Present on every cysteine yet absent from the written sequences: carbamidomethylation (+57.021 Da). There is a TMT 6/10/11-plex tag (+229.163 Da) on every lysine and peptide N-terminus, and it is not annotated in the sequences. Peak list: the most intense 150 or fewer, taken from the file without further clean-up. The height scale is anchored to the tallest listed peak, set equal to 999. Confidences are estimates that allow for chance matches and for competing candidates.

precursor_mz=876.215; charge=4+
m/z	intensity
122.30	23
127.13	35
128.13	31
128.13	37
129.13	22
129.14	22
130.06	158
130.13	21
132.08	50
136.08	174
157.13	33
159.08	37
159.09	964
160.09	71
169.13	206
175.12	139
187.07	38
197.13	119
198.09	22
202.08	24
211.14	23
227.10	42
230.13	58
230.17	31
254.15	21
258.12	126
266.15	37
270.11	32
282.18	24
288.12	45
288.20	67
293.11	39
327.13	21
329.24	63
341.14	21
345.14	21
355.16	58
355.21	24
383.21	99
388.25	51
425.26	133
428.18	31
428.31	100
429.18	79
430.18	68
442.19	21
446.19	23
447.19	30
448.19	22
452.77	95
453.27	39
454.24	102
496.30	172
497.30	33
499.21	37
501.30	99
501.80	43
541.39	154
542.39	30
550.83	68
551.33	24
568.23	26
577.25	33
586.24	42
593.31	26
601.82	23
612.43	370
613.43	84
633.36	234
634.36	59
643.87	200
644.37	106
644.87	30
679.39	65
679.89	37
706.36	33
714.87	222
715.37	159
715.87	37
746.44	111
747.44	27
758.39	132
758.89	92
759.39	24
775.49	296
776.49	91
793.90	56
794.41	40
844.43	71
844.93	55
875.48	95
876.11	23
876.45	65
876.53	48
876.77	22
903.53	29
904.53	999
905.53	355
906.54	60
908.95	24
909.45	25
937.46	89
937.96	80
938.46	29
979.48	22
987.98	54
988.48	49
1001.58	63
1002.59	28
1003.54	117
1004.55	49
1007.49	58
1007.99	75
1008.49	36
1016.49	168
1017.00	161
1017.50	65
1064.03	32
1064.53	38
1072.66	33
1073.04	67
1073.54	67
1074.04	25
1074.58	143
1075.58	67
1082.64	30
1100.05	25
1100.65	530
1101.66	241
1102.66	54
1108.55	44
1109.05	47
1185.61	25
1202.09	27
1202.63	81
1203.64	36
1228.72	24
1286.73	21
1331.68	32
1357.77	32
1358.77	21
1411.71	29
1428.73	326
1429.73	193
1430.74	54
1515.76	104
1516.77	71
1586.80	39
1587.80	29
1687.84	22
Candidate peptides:
- VVIAYEPVWAIGTGETASPEQAQEIHAHIR: 0.99
Mods: only the fixed ones
Molecular formula: C155[13C]4H246N41[15N]O47
Monoisotopic mass: 3500.8255 Da
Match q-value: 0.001
Protein: Triosephosphate isomerase (tpiA, A0A4U8VS84)
Residues: 163-192
Measured neutral mass: 3500.831 Da
Stretches of unproven order: Q23-E24
Peak assignments: reporter at 127.13, reporter at 128.13, reporter at 128.13, reporter at 129.13, reporter at 129.14, reporter at 130.13, Y immonium at 136.08, GT internal at 159.08, W immonium at 159.09, W immonium isotope at 160.09, PV-CO internal at 169.13, y1 at 175.12, GE internal at 187.07, PV internal at 197.13, EP internal at 227.10, WA-CO internal at 230.13, whole tag at 230.17, WA internal at 258.12, TGE-H2O internal at 270.11, TGE internal at 288.12, y2 at 288.20, YE internal at 293.11, b1 at 329.24, GTGE internal at 345.14, PEQ internal at 355.16, PVW internal at 383.21, y3 at 425.26, b2 at 428.31, SPEQ internal at 442.19, PVWA internal at 454.24, y4 at 496.30, y4 isotope at 497.30, b3 at 541.39, b3 isotope at 542.39, y10-NH3++ at 593.31, y10++ at 601.82, b4 at 612.43, b4 isotope at 613.43, y5 at 633.36, y5 isotope at 634.36, y12-NH3++ at 706.36, y12++ at 714.87, y12++ isotope at 715.37, y12++ 2nd isotope at 715.87, y6 at 746.44, y6 isotope at 747.44, y13++ at 758.39, y13++ isotope at 758.89, y13++ 2nd isotope at 759.39, b5 at 775.49, b5 isotope at 776.49, y14++ at 793.90, y14++ isotope at 794.41, y15++ at 844.43, y15++ isotope at 844.93, a6 at 876.53, b6 at 904.53, b6 isotope at 905.53, b6 2nd isotope at 906.54, y16++ at 908.95, y16++ isotope at 909.45, y17++ at 937.46, y17++ isotope at 937.96, y17++ 2nd isotope at 938.46, y18-NH3++ at 979.48, y18++ at 987.98, y18++ isotope at 988.48, b7 at 1001.58, b7 isotope at 1002.59, y8 at 1003.54, y8 isotope at 1004.55, y19-H2O++ at 1007.49, y19-H2O++ isotope at 1007.99, y19-H2O++ 2nd isotope at 1008.49, y19++ at 1016.49, y19++ isotope at 1017.00, y19++ 2nd isotope at 1017.50, y20-H2O++ at 1064.03, y20-H2O++ isotope at 1064.53, a8 at 1072.66, y20++ at 1073.04, y20++ isotope at 1073.54, y20++ 2nd isotope at 1074.04, y9 at 1074.58, y9 isotope at 1075.58, b8-H2O at 1082.64, b8 at 1100.65, b8 isotope at 1101.66, b8 2nd isotope at 1102.66, y21++ at 1108.55, y21++ isotope at 1109.05, y10-NH3 at 1185.61, y10 at 1202.63, y10 isotope at 1203.64, b9 at 1286.73, y11 at 1331.68, b10 at 1357.77, b10 isotope at 1358.77, y12-NH3 at 1411.71, y12 at 1428.73, y12 isotope at 1429.73, y12 2nd isotope at 1430.74, y13 at 1515.76, y13 isotope at 1516.77, y14 at 1586.80, y14 isotope at 1587.80, y15 at 1687.84

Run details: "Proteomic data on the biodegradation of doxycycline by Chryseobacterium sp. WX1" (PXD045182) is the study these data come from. The specimen is from Chryseobacterium sp. P567. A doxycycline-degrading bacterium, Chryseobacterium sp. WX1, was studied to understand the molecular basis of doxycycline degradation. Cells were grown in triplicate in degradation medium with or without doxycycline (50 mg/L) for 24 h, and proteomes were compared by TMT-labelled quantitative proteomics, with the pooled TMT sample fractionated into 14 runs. Experimental condition: strain: WX1; material: cells; time: 24 h; medium: doxycycline degradation medium. The sample was digested using trypsin. Spectra from Orbitrap Exploris 480, fragmentation method HCD.